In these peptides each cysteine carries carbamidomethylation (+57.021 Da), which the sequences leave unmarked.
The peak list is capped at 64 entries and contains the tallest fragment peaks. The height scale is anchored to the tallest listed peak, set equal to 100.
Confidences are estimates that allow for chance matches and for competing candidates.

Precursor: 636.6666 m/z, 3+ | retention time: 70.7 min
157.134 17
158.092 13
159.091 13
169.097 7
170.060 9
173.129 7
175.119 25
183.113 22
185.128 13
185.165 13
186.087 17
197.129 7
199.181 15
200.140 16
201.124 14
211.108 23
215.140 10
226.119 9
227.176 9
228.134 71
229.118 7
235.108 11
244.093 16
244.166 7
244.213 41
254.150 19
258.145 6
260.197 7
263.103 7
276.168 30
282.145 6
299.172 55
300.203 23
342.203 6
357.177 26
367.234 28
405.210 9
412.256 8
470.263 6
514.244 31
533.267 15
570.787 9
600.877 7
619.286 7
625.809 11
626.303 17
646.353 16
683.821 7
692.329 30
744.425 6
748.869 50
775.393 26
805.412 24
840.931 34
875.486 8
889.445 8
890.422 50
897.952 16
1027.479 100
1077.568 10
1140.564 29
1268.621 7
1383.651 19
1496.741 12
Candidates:
  INALLDQIHDEIQETR (99%)
Mods: none
Calculated mass: 1906.9749 Da
Error: +1.6 ppm
Cleavages seen: 15 of 15
Protein: Uncharacterized protein (EHI_140680, C4M3P0)
Protein positions: 605-620
Taxon: Entamoeba histolytica
Measured neutral mass: 1906.978 Da
Fragment annotation:
- int. AL-CO, 157.134
- y1-NH3, 158.092
- y1, 175.119
- int. AL, 185.128
- int. NA, 186.087
- int. LL-CO, 199.181
- a2, 200.140
- int. LD-CO, 201.124
- b2-NH3, 211.108
- int. LL, 227.176
- b2, 228.134
- int. LD, 229.118
- int. DQ, 244.093
- y2, 276.168
- b3-NH3, 282.145
- b3, 299.172
- int. LLD, 342.203
- int. LDQ, 357.177
- y3, 405.210
- b4, 412.256
- int. LLDQ, 470.263
- y8(2+), 514.244
- y4, 533.267
- y9(2+), 570.787
- y10-H2O(2+), 625.809
- y10-NH3(2+), 626.303
- y5, 646.353
- y11-NH3(2+), 683.821
- y11(2+), 692.329
- y12(2+), 748.869
- y6, 775.393
- y13(2+), 805.412
- y14(2+), 840.931
- y15-NH3(2+), 889.445
- y7, 890.422
- y15(2+), 897.952
- y8, 1027.479
- y9, 1140.564
- y10, 1268.621
- y11, 1383.651
- y12, 1496.741

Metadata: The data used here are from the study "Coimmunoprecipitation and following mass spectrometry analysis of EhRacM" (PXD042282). Source organism: Entamoeba histolytica HM-1:IMSS. The study asks which proteins bind the Rho small GTPase EhRacM, a negative regulator of macropinocytosis in Entamoeba histolytica. HA-tagged EhRacM and an empty HA vector (mock) were expressed in trophozoites, crosslinked, and immunoprecipitated with anti-HA. Three independent co-IP pairs were analysed by shotgun proteomics. Experimental condition: strain: HM-1:IMSS; material: trophozoites; genotype: HA-EhRacM overexpression; treatment: DSP crosslinking; medium: BIS medium; extract: anti-HA co-immunoprecipitation eluate. Protease: trypsin. Measured on Orbitrap Fusion Lumos.